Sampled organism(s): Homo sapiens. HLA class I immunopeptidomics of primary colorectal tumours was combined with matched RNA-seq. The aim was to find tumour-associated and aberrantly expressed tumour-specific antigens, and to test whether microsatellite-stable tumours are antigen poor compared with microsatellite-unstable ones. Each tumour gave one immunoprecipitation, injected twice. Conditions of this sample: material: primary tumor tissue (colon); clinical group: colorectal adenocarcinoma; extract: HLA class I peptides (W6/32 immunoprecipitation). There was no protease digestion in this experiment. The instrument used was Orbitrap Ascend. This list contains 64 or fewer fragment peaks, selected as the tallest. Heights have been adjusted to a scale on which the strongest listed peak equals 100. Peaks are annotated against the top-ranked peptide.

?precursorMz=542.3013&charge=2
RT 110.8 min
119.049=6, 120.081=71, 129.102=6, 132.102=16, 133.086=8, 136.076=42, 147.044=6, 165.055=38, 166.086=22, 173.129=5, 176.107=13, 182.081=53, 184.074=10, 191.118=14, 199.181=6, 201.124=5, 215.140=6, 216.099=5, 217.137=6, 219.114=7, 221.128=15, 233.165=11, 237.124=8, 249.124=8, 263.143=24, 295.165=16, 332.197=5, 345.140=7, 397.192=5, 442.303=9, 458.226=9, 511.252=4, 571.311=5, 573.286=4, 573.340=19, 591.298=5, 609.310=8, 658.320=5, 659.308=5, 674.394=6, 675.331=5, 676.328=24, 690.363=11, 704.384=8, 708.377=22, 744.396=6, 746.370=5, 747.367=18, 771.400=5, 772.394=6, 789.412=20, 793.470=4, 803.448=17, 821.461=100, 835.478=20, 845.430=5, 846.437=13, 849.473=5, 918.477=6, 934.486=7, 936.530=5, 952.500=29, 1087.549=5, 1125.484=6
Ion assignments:
imm F	120.081
y1	132.102
int TV-CO	173.129
int TV	201.124
a2	221.128
b2	249.124
y2	263.143
int KTVL	442.303
b5-H2O	591.298
b5	609.310
b6-H2O	690.363
b6	708.377
a7	793.470
b7-H2O	803.448
b7	821.461
y7	835.478
b8-H2O	934.486
y8	936.530
b8	952.500
Peptide call: FTMKTVLML
Certainty: confident, 99%
Other candidates: nothing close
Modifications: none | Elemental formula: C50H86N10O12S2 | Theoretical neutral mass: 1082.5868 Da | Intensity explained: 44% | Backbone bonds with an ion: 6 of 8 | Measured neutral mass: 1082.588 Da